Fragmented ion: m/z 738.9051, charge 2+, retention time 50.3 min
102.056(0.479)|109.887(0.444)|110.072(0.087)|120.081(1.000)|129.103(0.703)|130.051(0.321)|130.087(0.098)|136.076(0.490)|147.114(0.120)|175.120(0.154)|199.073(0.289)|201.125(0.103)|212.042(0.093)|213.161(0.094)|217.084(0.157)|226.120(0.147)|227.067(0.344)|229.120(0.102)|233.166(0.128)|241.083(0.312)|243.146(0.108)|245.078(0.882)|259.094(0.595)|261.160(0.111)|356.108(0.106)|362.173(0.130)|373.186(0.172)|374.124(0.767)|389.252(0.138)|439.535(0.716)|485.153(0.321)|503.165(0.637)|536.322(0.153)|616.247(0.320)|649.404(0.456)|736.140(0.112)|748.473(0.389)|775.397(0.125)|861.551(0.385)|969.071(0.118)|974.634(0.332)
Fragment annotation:
mz,ion
102.056,imm(E)
120.081,imm(F)
129.103,y1-H2O
130.087,y1-NH3
147.114,y1
213.161,internal LV
217.084,a2
227.067,b2-H2O
233.166,internal IF-CO
241.083,internal EE-H2O
243.146,internal NK
245.078,b2
259.094,internal EE
261.160,internal IF
356.108,b3-H2O
374.124,b3
389.252,y3
485.153,b4-H2O
503.165,b4
536.322,y4
616.247,b5
649.404,y5
748.473,y6
861.551,y7
974.634,y8
Proposed sequence: [Formyl]-SEEELLVIFNKK, probability 55% / S[Formyl]EEELLVIFNKK, probability 35%
Same sequence; the site is what is uncertain.
Protein match: Cell growth-regulating nucleolar protein (LYAR, Q9NX58); Protein's organism: Homo sapiens

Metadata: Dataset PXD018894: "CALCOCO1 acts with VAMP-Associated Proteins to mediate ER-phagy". Sample source (organism): Homo sapiens. The sample: strain: Flp-In T-REx HEK293; material: cell lysate; genotype: stable expression of EGFP-CALCOCO1; treatment: bait: EGFP-CALCOCO1; extract: GFP immunoprecipitate. The digest was prepared with trypsin. The spectra come from Q Exactive, and fragmentation was by HCD.